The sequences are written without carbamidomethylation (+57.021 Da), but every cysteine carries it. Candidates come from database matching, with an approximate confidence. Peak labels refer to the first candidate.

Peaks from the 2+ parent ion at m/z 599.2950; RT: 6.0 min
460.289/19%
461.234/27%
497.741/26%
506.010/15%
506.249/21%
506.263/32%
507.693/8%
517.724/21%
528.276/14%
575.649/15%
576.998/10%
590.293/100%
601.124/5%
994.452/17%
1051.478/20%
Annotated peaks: y5 = 460.289; b10++ = 497.741; y10++ = 506.263; b11-NH3++ = 517.724; precursor-H2O++ = 590.293; b10 = 994.452; b11 = 1051.478
Best candidate: ADHGLEDKGAGK
Estimated confidence: 90%
Modifications: none; Calculated mass: 1196.5786 Da; Matched intensity: 67%; Cleavages seen: 4 of 11; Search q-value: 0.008; Organism: Caulobacter vibrioides; Residues whose order the peaks leave open: A1-D2, H3-D7, K8-A10

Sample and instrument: The origin of the sample is Caulobacter vibrioides NA1000. Experimental condition: strain: NA1000; medium: PYE. The enzyme used for digestion was trypsin. Recorded on timsTOF Pro.